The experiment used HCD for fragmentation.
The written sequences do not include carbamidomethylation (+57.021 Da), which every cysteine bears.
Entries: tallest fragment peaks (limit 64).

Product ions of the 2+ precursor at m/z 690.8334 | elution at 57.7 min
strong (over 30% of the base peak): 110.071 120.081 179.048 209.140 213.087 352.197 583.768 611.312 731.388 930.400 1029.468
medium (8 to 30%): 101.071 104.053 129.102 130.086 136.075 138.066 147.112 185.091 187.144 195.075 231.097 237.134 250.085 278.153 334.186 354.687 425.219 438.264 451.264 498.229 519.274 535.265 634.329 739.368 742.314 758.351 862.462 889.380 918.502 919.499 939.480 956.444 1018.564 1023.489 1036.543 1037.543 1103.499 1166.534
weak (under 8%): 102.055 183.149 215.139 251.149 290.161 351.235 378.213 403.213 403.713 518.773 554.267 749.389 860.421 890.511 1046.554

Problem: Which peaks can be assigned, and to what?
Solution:
* 102.055 = imm(E)
* 104.053 = imm(M)
* 110.071 = imm(H)
* 120.081 = imm(F)
* 129.102 = y1-H2O
* 130.086 = y1-NH3
* 147.112 = y1
* 187.144 = a2
* 209.140 = int. HV-CO
* 215.139 = b2
* 237.134 = int. HV
* 251.149 = int. LH
* 278.153 = y2
* 334.186 = b3-H2O
* 352.197 = b3
* 425.219 = y3
* 451.264 = b4
* 554.267 = y4
* 583.768 = y10²⁺
* 758.351 = y6
* 930.400 = y8
* 956.444 = b9
* 1029.468 = y9
* 1166.534 = y10

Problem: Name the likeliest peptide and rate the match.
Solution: {"TLHVGDGFEFMK": 0.99}

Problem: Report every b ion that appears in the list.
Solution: b2, b3, b4 and b9.

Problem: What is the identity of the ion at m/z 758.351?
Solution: The ion y6 gives the peak at m/z 758.351; it corresponds to the last 6 residues (GFEFMK), charge 1+.

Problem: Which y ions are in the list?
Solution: y1, y2, y3, y4, y6, y8, y9 and y10.

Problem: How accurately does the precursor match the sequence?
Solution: By calculation the m/z is 690.8345, which means an error of -1.5 ppm.